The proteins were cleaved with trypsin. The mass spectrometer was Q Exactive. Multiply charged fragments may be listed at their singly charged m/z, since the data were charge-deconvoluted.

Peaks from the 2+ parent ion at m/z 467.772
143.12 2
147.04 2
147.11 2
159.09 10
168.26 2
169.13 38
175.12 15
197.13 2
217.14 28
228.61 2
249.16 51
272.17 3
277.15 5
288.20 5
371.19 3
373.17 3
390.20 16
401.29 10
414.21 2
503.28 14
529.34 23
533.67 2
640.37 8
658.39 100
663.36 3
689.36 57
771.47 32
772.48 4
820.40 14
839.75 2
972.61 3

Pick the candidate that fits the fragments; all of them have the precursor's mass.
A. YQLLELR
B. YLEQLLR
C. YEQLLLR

Candidate B, YLEQLLR. Compare the matched b and y ions: 3 for A, 7 for B and 4 for C.

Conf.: high
Fragment matches:
| m/z | ion |
|---|---|
| 175.12 | y(1)+ |
| 249.16 | a(2)+ |
| 277.15 | b(2)+ |
| 288.20 | y(2)+ |
| 371.19 | LEQ internal |
| 401.29 | y(3)+ |
| 529.34 | y(4)+ |
| 640.37 | y(5)-H2O+ |
| 658.39 | y(5)+ |
| 771.47 | y(6)+ |